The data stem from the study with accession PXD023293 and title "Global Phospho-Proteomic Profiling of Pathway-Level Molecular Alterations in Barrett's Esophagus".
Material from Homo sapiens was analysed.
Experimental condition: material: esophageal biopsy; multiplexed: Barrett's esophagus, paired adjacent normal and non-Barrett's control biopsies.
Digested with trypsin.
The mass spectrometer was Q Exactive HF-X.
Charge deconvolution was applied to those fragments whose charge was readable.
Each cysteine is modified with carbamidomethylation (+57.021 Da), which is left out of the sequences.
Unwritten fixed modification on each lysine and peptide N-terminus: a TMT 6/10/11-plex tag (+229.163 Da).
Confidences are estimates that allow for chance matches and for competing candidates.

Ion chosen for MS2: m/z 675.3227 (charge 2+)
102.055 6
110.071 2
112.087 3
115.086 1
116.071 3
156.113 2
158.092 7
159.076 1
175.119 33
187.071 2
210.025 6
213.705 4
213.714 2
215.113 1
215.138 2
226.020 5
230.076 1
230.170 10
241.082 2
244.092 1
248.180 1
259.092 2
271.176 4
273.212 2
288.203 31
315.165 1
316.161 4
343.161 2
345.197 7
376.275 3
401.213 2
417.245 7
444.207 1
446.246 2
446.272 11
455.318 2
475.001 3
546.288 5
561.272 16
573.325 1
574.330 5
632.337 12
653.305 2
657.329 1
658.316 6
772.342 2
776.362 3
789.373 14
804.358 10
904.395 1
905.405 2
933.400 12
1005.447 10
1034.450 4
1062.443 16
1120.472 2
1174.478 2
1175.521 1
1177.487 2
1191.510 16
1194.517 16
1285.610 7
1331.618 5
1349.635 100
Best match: DTDNEEEIR
Conf.: 99%
Chemical formula: C51[13C]4H89N14[15N]O24
Cleavages seen: 7 of 8
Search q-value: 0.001
From protein: Calmodulin-like protein 3 (CALML3, P27482)
Residues: 79-87
Protein's organism: Homo sapiens
Peak assignments:
mz,ion
175.119,y1
288.203,y2
417.245,y3
546.288,y4
789.373,y6
904.395,y7
1005.447,y8
345.197,b1
446.246,b2
561.272,b3
804.358,b5
933.400,b6
1062.443,b7
1175.521,b8
158.092,y1-NH3
271.176,y2-NH3
772.342,y6-NH3
776.362,a5
905.405,a6
1034.450,a7
1349.635,precursor
230.076,internal DN
241.082,internal EE-H2O
244.092,internal NE
259.092,internal EE
102.055,E immonium
112.087,R-NH3 immonium
230.170,whole tag